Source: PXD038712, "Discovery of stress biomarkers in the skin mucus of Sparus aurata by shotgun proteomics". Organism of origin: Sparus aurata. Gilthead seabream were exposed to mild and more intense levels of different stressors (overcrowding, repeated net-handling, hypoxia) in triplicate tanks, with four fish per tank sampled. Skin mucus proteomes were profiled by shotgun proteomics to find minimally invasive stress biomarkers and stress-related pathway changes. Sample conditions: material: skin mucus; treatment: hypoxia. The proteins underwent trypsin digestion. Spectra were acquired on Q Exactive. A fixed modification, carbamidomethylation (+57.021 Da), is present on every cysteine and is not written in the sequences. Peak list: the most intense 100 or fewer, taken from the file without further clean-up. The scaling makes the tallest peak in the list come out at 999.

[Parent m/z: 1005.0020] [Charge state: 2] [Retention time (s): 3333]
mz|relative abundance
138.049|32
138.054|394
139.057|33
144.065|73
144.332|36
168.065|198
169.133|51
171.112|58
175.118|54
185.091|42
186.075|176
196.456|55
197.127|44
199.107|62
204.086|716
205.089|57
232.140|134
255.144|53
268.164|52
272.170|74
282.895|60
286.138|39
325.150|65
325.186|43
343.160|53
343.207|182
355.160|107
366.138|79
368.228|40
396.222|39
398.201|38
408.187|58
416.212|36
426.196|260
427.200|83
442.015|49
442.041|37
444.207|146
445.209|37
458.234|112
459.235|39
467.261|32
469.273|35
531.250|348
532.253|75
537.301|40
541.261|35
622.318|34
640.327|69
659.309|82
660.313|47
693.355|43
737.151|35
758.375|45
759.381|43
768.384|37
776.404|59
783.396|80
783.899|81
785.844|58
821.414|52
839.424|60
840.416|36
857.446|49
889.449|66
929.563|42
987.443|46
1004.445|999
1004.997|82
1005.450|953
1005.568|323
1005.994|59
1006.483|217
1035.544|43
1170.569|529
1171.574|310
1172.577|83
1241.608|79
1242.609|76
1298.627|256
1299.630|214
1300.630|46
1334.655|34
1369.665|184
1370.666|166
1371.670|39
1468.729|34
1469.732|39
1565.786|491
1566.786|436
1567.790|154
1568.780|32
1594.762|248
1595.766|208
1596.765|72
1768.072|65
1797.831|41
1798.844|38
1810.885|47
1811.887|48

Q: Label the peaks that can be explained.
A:
175.118  y1
232.140  y2
531.250  y5
659.309  y6
758.375  y7
857.446  y8
1170.569  y11
1241.608  y12
1298.627  y13
1369.665  y14
1468.729  y15
1565.786  y16
783.396  y16^2+
1810.885  y19
199.107  b2
286.138  b3
444.207  b5
541.261  b6
640.327  b7
768.384  b9
839.424  b10
840.416  y8-17
355.160  b4-18
426.196  b5-18
622.318  b7-18
693.355  b8-18
821.414  b10-18
171.112  a2
416.212  a5
1004.997  parent^2+
169.133  PV-28 internal
185.091  PS internal
197.127  PV internal
268.164  APV internal
325.186  VQP internal
343.160  PSSA internal
396.222  PVAGA internal
427.200  b5-18 13C
445.209  b5 13C
532.253  y5 13C
660.313  y6 13C
759.381  y7 13C
783.899  y16^2+ 13C
1171.574  y11 13C
1172.577  y11 13C2
1242.609  y12 13C
1299.630  y13 13C
1300.630  y13 13C2
1370.666  y14 13C
1371.670  y14 13C2
1469.732  y15 13C
1566.786  y16 13C
1567.790  y16 13C2
1568.780  y16 13C3
1811.887  y19 13C

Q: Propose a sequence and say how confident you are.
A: TPSSAPVAGAPSEVVQPSDGR (high, 99%)

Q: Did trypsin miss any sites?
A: Zero.

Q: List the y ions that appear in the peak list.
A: y1, y2, y5, y6, y7, y8, y11, y12, y13, y14, y15, y16 and y19.